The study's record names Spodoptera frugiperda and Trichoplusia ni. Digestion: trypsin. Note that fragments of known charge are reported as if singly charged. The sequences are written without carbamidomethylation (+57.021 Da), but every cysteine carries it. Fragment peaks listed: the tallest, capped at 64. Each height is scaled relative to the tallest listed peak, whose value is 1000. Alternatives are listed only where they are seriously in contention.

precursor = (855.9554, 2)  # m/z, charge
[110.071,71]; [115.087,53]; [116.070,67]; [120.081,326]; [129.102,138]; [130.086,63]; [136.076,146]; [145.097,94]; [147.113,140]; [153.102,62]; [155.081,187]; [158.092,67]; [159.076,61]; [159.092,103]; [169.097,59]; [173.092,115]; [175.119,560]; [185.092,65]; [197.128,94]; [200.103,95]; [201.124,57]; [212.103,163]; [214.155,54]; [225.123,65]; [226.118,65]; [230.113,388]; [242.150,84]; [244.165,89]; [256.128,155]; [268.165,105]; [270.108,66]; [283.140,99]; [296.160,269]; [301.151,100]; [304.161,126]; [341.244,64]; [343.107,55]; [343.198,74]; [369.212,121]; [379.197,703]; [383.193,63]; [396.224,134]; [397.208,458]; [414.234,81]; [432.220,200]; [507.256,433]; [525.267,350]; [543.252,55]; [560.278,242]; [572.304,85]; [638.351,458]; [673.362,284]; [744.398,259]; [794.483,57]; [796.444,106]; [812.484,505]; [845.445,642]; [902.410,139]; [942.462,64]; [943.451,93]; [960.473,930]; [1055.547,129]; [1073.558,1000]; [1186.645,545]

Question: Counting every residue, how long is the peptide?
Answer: Residue count: 15.

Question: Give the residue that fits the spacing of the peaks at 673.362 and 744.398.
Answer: The distance between the peaks is 71.036, which fits the residue mass of alanine (A), 71.037.

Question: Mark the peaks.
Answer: 145.097 is int(AT-CO), 155.081 is int(AT-H2O), 158.092 is y_1-NH3, 173.092 is int(AT), 175.119 is y_1, 197.128 is a_2, 212.103 is int(TQ-H2O), 214.155 is int(QL-CO), 225.123 is b_2, 230.113 is int(TQ), 242.150 is int(QL), 268.165 is a_3, 283.140 is int(ATQ-H2O), 296.160 is b_3, 301.151 is int(ATQ), 304.161 is y_2, 343.198 is int(TQL), 369.212 is a_4, 379.197 is b_4-H2O, 397.208 is b_4, 414.234 is int(LATQ), 432.220 is y_3, 507.256 is b_5-H2O, 525.267 is b_5, 543.252 is y_4-NH3, 560.278 is y_4, 638.351 is b_6, 673.362 is y_5, 744.398 is y_6, 845.445 is y_7, 942.462 is y_8-H2O, 943.451 is y_8-NH3, 960.473 is y_8, 1055.547 is y_9-H2O, 1073.558 is y_9, 1186.645 is y_10

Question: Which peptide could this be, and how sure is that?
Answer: (pyro)-QLATQLLDTALQQER (confidence 99%)

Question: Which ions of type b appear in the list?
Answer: b2, b3, b4, b5 and b6.

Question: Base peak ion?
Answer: For m/z 1073.558, the assignment is y_9: the last 9 residues (LDTALQQER), charge 1+.